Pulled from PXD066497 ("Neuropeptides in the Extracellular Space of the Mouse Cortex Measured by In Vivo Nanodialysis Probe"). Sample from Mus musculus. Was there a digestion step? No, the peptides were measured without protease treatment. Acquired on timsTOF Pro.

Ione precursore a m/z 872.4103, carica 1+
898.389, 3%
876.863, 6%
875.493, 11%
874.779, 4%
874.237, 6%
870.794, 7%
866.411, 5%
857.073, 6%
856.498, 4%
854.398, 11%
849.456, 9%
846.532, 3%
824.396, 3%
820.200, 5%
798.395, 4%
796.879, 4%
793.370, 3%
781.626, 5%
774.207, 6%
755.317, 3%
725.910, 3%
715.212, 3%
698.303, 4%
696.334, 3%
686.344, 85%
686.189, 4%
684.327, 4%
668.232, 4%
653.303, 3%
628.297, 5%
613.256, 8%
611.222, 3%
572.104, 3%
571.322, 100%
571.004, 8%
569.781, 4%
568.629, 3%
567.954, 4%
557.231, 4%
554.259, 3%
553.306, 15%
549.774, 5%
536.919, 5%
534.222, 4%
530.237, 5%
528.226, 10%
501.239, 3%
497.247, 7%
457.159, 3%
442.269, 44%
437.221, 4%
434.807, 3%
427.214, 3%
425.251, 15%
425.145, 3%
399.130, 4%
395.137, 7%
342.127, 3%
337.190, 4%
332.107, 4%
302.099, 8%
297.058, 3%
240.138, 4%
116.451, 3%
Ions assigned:
442.269	y4
571.322	y5 +E
686.344	y6 +D
302.099	b3 +ADD
698.303	b7
425.251	y4-17
553.306	y5-18
854.398	precursor-18
457.159	int(DDEP)
Plausible peptides:
* ADDEPLGR, probability 95%
Error: -0.6 ppm | Bonds covered: 4 of 7 | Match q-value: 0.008 | Source protein: Peptidyl-prolyl cis-trans isomerase A (Ppia, P17742) | Protein's organism: Mus musculus | Observed mass: 871.403 Da | Order not shown by the fragments: A1-D2, P5-G7